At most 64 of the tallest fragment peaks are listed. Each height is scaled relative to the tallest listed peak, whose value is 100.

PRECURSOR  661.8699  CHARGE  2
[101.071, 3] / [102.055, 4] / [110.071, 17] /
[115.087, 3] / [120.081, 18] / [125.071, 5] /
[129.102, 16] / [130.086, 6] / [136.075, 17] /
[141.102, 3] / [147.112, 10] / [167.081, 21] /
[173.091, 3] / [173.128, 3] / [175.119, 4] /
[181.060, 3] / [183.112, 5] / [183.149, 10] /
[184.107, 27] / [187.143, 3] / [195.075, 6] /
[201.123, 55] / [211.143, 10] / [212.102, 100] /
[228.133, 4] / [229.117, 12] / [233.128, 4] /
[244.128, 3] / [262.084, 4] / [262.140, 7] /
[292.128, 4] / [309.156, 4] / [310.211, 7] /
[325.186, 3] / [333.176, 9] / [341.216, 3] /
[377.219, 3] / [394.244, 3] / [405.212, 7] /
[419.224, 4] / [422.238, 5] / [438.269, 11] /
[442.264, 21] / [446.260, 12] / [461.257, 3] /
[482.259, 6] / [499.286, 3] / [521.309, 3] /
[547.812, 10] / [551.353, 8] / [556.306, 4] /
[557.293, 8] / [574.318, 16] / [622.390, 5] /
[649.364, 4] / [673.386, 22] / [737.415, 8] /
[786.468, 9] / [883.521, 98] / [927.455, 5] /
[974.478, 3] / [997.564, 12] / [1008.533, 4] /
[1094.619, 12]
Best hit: DLPNPLVQLADK, probability 0.99
PTMs: none; Theoretical neutral mass: 1321.7242 Da; Precursor mass error: +0.8 ppm; Cleavages seen: 10 of 11; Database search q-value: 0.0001; Organism: Drosophila melanogaster; Precursor neutral mass: 1321.725 Da
Peak identities: {"immonium Q": 101.07, "y1-H2O+": 129.10, "y1-NH3+": 130.09, "y1+": 147.11, "int(LP-CO)": 183.15, "int(PN-CO)": 184.11, "a2+": 201.12, "int(LP)": 211.14, "int(PN)": 212.10, "int(VQ)": 228.13, "b2+": 229.12, "y2-H2O+": 244.13, "y2+": 262.14, "int(PNP)": 309.16, "int(PLV)": 310.21, "int(LPN)": 325.19, "y3+": 333.18, "int(LVQ)": 341.22, "int(LPNP)": 422.24, "int(PLVQ)": 438.27, "y8++": 442.26, "y4+": 446.26, "y9++": 499.29, "int(PNPLV)": 521.31, "y10++": 547.81, "int(PLVQL)": 551.35, "y5-H2O+": 556.31, "y5-NH3+": 557.29, "y5+": 574.32, "int(PLVQLA)": 622.39, "int(PNPLVQ)": 649.36, "y6+": 673.39, "y7+": 786.47, "y8+": 883.52, "y9+": 997.56, "y10+": 1094.62}

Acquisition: This one is from Drosophila melanogaster. Peptides were produced with trypsin as the protease. Fragmentation was carried out by HCD, with Q Exactive as the instrument.